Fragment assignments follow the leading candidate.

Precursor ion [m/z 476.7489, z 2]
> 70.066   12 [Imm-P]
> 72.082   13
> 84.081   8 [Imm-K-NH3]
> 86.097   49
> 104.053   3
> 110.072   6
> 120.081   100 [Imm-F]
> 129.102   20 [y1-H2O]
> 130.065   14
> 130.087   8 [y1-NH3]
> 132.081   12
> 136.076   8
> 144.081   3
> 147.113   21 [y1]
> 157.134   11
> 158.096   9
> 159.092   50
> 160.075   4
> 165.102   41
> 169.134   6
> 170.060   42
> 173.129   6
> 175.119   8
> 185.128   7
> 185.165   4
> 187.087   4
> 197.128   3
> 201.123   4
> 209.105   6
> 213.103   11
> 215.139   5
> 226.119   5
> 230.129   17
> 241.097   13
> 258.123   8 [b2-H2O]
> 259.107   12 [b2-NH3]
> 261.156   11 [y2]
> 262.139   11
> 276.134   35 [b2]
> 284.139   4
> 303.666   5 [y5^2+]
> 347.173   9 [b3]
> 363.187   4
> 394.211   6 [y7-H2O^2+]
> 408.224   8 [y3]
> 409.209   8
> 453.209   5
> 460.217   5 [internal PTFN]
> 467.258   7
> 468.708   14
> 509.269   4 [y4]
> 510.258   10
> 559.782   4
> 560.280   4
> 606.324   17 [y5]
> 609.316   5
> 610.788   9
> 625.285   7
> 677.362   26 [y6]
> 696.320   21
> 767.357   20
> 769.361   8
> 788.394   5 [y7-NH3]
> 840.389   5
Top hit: FQAPTFNK (very high)
PTMs: none | Elemental formula: C45H65N11O12 | Matched intensity: 39% | Cleavages seen: 6 of 7 | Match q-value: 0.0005 | Neutral mass: 951.483 Da
Likely interfering peptide: WAADTFDK, 2+, precursor 477.22. Ions: 262.14 is y2, 409.21 is y3, 510.26 is y4, 625.29 is y5, 696.32 is y6, 767.36 is y7

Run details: Sampled organism(s): Psylliodes chrysocephalus. Experimental condition: material: whole body, adult females (pool of 4). Digestion: trypsin. MS2 spectra: HCD, acquired on Q Exactive.